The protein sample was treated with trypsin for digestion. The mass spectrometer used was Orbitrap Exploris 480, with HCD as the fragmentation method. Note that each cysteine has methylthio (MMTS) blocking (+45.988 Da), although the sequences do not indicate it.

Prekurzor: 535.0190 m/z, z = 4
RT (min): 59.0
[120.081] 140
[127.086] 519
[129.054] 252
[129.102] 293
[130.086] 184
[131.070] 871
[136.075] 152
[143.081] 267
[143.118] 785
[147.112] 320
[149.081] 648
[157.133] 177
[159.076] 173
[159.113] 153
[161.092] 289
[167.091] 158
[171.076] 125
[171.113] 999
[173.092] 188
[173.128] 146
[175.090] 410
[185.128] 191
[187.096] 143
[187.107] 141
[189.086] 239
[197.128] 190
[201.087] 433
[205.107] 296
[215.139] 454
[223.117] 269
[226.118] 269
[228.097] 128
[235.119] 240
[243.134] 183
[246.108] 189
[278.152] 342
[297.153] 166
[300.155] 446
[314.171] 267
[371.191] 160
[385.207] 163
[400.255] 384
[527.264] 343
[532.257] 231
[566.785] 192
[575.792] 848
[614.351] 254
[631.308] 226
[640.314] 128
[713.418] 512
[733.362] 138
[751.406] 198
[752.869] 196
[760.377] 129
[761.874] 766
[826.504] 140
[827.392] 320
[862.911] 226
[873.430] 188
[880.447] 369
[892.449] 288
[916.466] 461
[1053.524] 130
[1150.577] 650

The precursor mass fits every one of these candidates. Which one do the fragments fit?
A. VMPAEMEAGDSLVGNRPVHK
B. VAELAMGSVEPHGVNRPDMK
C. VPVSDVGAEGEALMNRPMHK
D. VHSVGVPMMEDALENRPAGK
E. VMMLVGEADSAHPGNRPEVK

Best fit: B
Matched b and y ions: 1 for A, 15 for B, 2 for C, 1 for D and 3 for E.

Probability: 99%
Annotation:
y1 147.112
y2 278.152
y6 760.377
y8 916.466
y9 1053.524
y9 2+ 527.264
y10 1150.577
y10 2+ 575.792
y11 2+ 640.314
y13 2+ 733.362
y14 2+ 761.874
y15 2+ 827.392
y16 2+ 862.911
b2 171.113
b3 300.155
y1-H2O 129.102
y1-NH3 130.086
y10-H2O 2+ 566.785
y11-H2O 2+ 631.308
y14-H2O 2+ 752.869
a2 143.118
internal LA-CO 157.133
internal SV-CO 159.113
internal AE-CO 173.092
internal LA 185.128
internal SV 187.107
internal AE 201.087
internal EL-CO 215.139
internal PH 235.119
internal EL 243.134
internal AEL 314.171
internal AELA 385.207